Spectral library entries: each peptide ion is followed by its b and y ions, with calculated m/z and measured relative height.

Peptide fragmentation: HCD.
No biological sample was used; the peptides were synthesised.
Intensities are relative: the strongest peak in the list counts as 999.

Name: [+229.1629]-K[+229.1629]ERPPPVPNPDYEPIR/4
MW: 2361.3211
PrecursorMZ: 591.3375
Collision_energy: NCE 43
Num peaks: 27
175.119 879 y1
288.203 60 y2
291.529 30 b3+++
294.218 100 b1++
356.231 480 b5+++
358.739 90 b2++
385.256 779 y3
388.582 999 b6+++
421.604 220 b7+++
436.790 150 b3++
445.224 60 y7++
453.955 80 b8+++
485.316 40 b4++
514.298 110 y4
533.842 80 b5++
582.369 529 b6++
587.428 60 b1
631.903 470 b7++
677.362 749 y5
680.429 40 b8++
737.451 230 b9++
792.389 310 y6
843.491 60 b11++
872.572 50 b3
889.441 410 y7
1003.484 70 y8
1100.537 50 y9

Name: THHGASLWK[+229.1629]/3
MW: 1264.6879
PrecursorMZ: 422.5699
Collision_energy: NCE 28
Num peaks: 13
239.114 60 b2
252.619 60 b5++
281.681 110 y2++
296.135 80 b6++
352.677 80 b7++
376.173 90 b3
376.276 999 y1
445.717 30 b8++
504.231 70 b5
514.298 40 y7++
562.355 879 y2
591.263 180 b6
704.347 120 b7

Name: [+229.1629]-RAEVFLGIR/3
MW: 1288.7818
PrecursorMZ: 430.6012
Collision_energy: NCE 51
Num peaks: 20
175.119 969 y1
193.639 480 b1++
229.158 70 b2++
229.658 10 y4++
288.203 60 y2
293.679 999 b3++
343.213 120 b4++
345.224 300 y3
386.271 110 b1
416.748 80 b5++
417.248 40 y7++
457.308 70 b2
458.309 230 y4
586.351 300 b3
605.377 100 y5
685.419 100 b4
704.445 30 y6
832.488 30 b5
833.488 20 y7
904.525 20 y8

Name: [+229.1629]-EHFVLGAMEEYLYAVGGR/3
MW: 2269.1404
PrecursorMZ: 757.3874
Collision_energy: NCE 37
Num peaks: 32
175.119 160 y1
232.140 50 y2
248.639 100 b2++
289.162 210 y3
322.174 829 b3++
359.213 120 b1
371.708 519 b4++
388.230 180 y4
428.250 180 b5++
456.761 999 b6++
459.267 330 y5
492.279 579 b7++
496.272 899 b2
557.799 50 b8++
622.331 829 y6
643.340 689 b3
686.842 210 b10++
735.415 430 y7
742.409 420 b4
855.493 180 b5
898.478 430 y8
912.514 190 b6
983.551 250 b7
1027.521 330 y9
1114.592 60 b8
1156.563 310 y10
1243.634 40 b9
1287.604 140 y11
1358.641 50 y12
1372.677 40 b10
1415.662 150 y13
1528.746 70 y14

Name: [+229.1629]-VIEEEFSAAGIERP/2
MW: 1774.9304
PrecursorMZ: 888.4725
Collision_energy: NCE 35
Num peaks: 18
116.071 70 y1
272.172 400 y2
329.239 999 b1
401.214 120 y3
442.323 470 b2
571.365 280 b3
700.408 250 b4
713.394 120 y7
800.426 230 y8
829.450 519 b5
830.941 490 b13++
947.495 390 y9
976.519 130 b6
1063.551 300 b7
1076.537 220 y10
1205.580 320 y11
1334.622 440 y12
1447.706 559 y13